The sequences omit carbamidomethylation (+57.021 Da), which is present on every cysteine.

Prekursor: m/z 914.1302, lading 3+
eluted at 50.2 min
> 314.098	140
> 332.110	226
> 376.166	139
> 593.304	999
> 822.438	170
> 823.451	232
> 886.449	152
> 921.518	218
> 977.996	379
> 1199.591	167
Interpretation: DSEIDKVVGLELGADDYVTKPYSAR [good, 90%]
Modified residues: none
Error: +3.1 ppm
Matched intensity: 73%
Bond coverage: 6 of 24
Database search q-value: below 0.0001
From protein: Sensory transduction protein RegX3 (RAM_02365, A0A9R0NQX1)
Protein positions: 82-106
Taxon: Amycolatopsis mediterranei
Neutral mass: 2739.369 Da
Assigned peaks: 593.304 is y5; 822.438 is y7; 921.518 is y8; 1199.591 is y10; 332.110 is b3; 886.449 is b8; 314.098 is b3-H2O

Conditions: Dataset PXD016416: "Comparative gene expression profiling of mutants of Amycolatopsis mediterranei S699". Material from Amycolatopsis mediterranei S699 was analysed. Sample conditions: material: cells. The digest was prepared with trypsin. The mass spectrometer was Q Exactive.